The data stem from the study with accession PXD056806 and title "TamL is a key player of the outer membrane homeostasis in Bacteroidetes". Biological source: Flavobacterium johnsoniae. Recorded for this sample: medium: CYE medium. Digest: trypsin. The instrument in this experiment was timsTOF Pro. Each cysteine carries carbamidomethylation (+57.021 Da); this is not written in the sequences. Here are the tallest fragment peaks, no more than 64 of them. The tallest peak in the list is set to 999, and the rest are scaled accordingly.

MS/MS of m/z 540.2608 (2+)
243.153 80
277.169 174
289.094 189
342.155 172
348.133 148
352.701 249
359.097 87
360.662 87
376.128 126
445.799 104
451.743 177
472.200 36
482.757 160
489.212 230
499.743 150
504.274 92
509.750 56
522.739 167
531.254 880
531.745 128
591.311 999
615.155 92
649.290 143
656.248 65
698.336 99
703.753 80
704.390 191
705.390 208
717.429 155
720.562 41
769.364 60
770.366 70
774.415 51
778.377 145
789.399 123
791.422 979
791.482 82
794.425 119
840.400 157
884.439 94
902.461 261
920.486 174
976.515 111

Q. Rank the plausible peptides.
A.
1. CQSLSIDTR (secure)

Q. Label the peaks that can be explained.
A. 591.311 y5 | 791.422 y7 | 531.254 p-H2O²⁺ | 902.461 y8-NH3 | 352.701 y6²⁺ | 489.212 b4 | 704.390 y6 | 289.094 b2 | 348.133 a3 | 531.745 p-NH3²⁺ | 376.128 b3 | 504.274 y4 | 359.097 b3-NH3

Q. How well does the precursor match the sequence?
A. Error -0.6 ppm vs. calculated m/z 540.2611.

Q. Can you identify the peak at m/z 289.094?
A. The m/z 289.094 peak is b2, meaning the first 2 residues (CQ), charge 1+.

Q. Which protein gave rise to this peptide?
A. UDP-N-acetylmuramoyl-tripeptide--D-alanyl-D-alanine ligase (murF, Q8KRM7), residues 13 to 21.